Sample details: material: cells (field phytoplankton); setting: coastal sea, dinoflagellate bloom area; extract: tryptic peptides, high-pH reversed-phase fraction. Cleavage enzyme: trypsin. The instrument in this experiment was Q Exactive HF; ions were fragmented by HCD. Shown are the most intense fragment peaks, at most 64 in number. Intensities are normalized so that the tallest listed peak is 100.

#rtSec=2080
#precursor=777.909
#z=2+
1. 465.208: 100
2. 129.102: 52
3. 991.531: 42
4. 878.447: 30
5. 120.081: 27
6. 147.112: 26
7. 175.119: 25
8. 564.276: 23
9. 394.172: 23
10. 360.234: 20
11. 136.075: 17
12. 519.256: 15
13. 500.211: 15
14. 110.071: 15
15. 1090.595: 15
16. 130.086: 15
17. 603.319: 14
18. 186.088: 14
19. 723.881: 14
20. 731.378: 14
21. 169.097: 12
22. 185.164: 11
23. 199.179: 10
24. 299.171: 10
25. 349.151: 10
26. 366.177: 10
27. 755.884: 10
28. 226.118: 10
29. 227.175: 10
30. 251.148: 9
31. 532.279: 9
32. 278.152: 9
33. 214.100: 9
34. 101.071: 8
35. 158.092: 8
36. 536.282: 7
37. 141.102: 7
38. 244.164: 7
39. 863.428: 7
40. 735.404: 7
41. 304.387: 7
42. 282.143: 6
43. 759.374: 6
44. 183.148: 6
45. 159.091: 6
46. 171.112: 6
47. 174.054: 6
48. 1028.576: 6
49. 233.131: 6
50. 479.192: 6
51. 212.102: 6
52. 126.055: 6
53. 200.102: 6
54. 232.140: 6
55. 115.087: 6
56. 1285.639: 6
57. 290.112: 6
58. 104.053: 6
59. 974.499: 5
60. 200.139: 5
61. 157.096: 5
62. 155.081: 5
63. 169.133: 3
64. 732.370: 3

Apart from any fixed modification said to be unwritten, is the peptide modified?
Yes, cyclisation to pyroglutamate on the N-terminus.

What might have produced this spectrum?
1. (-17.03)-QPANAVLFQAGDGRK: 90%

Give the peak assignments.
- y_1, 147.112
- y_3, 360.234
- y_5, 532.279
- y_6, 603.319
- y_7, 731.378
- y_8, 878.447
- y_9, 991.531
- y_10, 1090.595
- b_4, 394.172
- b_5, 465.208
- b_6, 564.276
- y_1-18, 129.102
- y_1-17, 130.086
- y_9-17, 974.499
- a_4, 366.177
- a_6, 536.282
- internal PA-28, 141.102
- internal AN-28, 158.092
- internal PA, 169.097
- internal AV, 171.112
- internal AN, 186.088
- internal QA, 200.102
- Q immonium, 101.071
- F immonium, 120.081

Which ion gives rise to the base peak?
Peak m/z 465.208 -> b_5: the first 5 residues (QPANA), charge 1+.

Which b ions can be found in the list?
b4, b5 and b6.

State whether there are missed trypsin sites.
Missed sites: 1, after R14.